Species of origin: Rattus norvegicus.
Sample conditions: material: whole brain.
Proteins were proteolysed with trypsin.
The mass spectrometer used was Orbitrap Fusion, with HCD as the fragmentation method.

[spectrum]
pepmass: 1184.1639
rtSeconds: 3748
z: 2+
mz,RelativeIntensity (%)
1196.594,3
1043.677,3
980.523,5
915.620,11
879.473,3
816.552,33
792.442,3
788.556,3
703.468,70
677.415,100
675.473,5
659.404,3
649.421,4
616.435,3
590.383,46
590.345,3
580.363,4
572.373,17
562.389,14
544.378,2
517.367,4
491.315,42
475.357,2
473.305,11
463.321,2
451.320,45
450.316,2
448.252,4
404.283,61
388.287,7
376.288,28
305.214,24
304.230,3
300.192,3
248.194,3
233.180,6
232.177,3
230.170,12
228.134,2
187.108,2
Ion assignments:
mz,ion
187.108,internal SV
228.134,internal VQ
300.192,internal SVL
305.214,intact tag
376.288,a1
404.283,b1
451.320,y1
463.321,a2
473.305,b2-H2O
491.315,b2
562.389,a3
572.373,b3-H2O
580.363,y2
590.383,b3
659.404,y3-H2O
675.473,a4
677.415,y3
703.468,b4
788.556,a5
792.442,y4
816.552,b5
879.473,y5
915.620,b6
980.523,y6
1043.677,b7
1196.594,y8
Candidate peptides: {"[TMTpro]-VSVLIVQQTDTSDPEK[TMTpro]": "99%"}
PTMs: a TMTpro tag on the N-terminus and a TMTpro tag on K16
Monoisotopic mass: 2366.3190 Da
Mass error: -2.4 ppm
Share of listed intensity explained: 91%
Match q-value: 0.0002
Protein match: Ran GTPase-activating protein 1 (Rangap1, A0A0G2K5R3)
Precursor neutral mass: 2366.313 Da